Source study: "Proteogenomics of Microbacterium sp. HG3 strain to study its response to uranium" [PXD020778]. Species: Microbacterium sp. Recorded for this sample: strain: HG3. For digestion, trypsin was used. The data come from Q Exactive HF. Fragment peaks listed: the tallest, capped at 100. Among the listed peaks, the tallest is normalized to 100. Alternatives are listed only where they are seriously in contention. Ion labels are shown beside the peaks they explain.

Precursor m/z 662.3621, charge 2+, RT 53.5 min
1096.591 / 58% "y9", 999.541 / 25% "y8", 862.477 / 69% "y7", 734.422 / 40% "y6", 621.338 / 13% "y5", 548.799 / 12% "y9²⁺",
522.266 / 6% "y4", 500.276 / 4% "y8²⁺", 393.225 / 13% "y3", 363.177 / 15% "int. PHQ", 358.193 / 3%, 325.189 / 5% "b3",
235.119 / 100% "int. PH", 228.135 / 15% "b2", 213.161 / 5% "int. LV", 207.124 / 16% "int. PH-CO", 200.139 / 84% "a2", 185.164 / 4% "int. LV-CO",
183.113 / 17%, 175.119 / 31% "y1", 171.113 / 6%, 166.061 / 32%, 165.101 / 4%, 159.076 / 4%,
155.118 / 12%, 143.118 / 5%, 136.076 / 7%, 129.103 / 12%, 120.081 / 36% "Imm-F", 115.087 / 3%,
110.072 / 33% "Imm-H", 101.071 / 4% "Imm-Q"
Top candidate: NLPHQLVEAFR
ID confidence: firm, 99%
Mods: none; Elemental formula: C60H94N18O16; Calculated monoisotopic mass: 1322.7095 Da; Error: +0.1 ppm; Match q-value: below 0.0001; Precursor neutral mass: 1322.710 Da; Order not shown by the fragments: N1-L2, A9-F10